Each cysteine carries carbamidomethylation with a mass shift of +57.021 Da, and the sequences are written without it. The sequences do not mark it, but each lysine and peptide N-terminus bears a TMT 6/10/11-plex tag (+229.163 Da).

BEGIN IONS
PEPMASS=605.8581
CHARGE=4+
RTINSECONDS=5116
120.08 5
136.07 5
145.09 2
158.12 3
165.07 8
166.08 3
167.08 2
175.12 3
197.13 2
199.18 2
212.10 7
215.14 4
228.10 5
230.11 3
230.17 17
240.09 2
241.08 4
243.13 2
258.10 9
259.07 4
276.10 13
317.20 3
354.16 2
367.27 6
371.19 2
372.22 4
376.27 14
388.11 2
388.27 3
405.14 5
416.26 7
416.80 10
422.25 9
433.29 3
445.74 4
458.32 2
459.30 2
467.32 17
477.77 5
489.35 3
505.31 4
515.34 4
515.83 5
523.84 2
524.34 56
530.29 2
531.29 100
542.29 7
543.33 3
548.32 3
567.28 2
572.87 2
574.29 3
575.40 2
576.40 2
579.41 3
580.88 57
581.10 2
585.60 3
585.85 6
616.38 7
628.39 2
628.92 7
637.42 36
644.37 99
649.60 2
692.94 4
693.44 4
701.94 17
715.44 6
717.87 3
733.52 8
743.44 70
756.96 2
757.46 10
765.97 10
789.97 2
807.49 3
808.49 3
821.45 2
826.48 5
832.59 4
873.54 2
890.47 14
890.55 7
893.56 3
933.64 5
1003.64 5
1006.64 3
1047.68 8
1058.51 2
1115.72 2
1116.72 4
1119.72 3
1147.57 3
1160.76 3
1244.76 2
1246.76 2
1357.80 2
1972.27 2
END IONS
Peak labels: y1 +K 376.27, y2 +K 733.52, y2^2 367.27, y3 +V 832.59, y3^2 416.80, y4 +T 933.64, y4^2 467.32, y5 +N 1047.68, y5^2 524.34, y6 +I 1160.76, y6^2 580.88, y7^2 +L 637.42, y8^2 +E 701.94, y9^2 +Q 765.97, b1 +S 317.20, b2 +V 416.26, b3 +D 531.29, b4 +L 644.37, b5 +V 743.44, b6 +M(ox) 890.47, b8 +QE 1147.57, y4-18^2 458.32, y5-18^2 515.34, y5-17^2 515.83, y8-18^2 692.94, y8-17^2 693.44, y9-18^2 756.96, y9-17^2 757.46, b6-64 826.48, a2 388.27, a4 616.38, a5 715.44, internal-EL-28 215.14, internal-QE-28 230.11, internal-QE-18 240.09, internal-EL 243.13, internal-QE 258.10, internal-M(ox)Q 276.10, internal-QEL 371.19, internal-M(ox)QE 405.14, cleaved tag 230.17
Matches:
  SVDLVM(ox)QELINTVKK (99%)
Molecular formula: C99[13C]12H193N22[15N]3O31S; Bonds covered: 14 of 14; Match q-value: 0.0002; Species: Mus musculus

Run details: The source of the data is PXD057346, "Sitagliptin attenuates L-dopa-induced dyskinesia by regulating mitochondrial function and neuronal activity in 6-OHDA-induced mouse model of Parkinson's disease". Source organism: Mus musculus. Recorded for this sample: run type: fraction series; material: striatum; mixed conditions: vehicle + L-dopa and sitagliptin + L-dopa; fraction: fraction 09. Digestion: trypsin. MS/MS on Orbitrap Exploris 240, fragmentation by HCD.